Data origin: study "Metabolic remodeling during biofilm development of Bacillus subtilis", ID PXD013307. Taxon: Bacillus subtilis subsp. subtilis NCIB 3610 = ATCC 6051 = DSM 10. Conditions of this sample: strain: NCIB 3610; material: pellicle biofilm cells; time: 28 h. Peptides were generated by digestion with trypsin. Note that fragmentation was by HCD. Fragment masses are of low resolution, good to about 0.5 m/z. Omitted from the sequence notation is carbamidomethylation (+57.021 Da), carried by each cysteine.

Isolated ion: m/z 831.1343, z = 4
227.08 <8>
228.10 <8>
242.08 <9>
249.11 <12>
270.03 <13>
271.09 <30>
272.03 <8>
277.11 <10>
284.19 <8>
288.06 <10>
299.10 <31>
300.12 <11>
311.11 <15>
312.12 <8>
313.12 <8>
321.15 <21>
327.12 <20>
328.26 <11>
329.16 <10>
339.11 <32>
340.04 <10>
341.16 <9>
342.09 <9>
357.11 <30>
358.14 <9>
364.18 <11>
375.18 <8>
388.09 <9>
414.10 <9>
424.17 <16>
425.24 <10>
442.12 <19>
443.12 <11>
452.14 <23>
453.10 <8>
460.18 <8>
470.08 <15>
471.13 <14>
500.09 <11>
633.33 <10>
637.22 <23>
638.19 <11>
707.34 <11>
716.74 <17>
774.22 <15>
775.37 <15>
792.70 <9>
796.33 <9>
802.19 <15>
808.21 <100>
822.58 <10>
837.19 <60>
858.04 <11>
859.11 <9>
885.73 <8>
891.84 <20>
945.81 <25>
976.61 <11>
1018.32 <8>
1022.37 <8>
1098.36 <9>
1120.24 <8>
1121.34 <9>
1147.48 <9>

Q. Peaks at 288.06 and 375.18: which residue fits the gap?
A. The gap equals 87.12 and corresponds to serine (S), which has a residue mass of 87.03.

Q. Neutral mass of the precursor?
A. Multiplying (m/z − 1.00728) by 4 gives a neutral mass of 3320.508 Da.

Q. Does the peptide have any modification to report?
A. Nope.

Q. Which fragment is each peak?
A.
m/z 271.09: y2
m/z 500.09: y4
m/z 637.22: y5
m/z 774.22: y6
m/z 1018.32: y8
m/z 858.04: y14^2
m/z 1098.36: y18^2
m/z 808.21: y20^3
m/z 837.19: y21^3
m/z 288.06: b3
m/z 375.18: b4
m/z 270.03: b3-H2O
m/z 357.11: b4-H2O
m/z 470.08: b5-H2O
m/z 796.33: b7-H2O
m/z 460.18: a5
m/z 358.14: b4-H2O M+1
m/z 638.19: y5 M+1

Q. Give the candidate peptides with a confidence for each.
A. EGTSIYYSPEDEHVLDVLQQMIHHTQHD
ID confidence: high

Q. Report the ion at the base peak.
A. Ion: y20^3. m/z: 808.21. Corresponds to the last 20 residues (PEDEHVLDVLQQMIHHTQHD), charge 3+.

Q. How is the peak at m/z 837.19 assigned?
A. Identity of m/z 837.19: y21^3 - the last 21 residues (SPEDEHVLDVLQQMIHHTQHD), charge 3+.

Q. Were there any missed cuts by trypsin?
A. Zero.